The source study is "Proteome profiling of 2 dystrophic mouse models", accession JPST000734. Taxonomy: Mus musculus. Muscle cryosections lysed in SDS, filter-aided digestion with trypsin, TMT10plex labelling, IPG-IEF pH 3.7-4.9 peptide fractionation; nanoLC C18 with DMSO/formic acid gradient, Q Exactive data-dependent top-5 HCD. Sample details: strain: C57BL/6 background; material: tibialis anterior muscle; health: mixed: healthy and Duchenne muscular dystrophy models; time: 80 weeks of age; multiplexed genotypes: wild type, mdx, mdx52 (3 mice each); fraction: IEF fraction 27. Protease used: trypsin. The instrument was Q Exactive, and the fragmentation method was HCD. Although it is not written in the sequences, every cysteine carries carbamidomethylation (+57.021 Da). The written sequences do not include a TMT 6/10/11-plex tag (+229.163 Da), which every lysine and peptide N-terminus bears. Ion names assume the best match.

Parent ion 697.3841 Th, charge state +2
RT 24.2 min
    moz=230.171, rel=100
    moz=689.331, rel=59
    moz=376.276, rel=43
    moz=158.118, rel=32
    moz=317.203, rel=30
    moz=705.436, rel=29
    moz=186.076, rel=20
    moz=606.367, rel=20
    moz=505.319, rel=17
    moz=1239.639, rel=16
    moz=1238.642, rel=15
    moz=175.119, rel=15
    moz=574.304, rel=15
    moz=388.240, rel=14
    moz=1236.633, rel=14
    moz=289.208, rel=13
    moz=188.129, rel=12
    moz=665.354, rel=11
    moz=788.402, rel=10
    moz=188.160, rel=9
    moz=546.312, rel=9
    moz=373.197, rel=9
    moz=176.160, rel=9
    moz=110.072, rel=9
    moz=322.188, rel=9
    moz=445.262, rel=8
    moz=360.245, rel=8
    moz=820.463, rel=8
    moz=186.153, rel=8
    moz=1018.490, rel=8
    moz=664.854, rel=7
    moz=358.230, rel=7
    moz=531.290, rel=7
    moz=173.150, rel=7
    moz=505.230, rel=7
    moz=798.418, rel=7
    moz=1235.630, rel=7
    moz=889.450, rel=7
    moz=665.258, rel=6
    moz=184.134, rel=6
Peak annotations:
- y1, 376.276
- y2, 505.319
- y3, 606.367
- y4, 705.436
- y5, 820.463
- b1, 317.203
- b2, 388.240
- b3, 445.262
- b4, 574.304
- b5, 689.331
- b6, 788.402
- b7, 889.450
- b8, 1018.490
- a1, 289.208
- a2, 360.245
- a4, 546.312
- whole tag, 230.171
Proposed peptide: SAGEDVTEK (secure)
Elemental formula: C53[13C]8H102N12[15N]2O22; Error: +2.5 ppm; Backbone bonds with an ion: 8 of 8; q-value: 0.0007; Precursor neutral mass: 1392.754 Da; Residues whose order the peaks leave open: none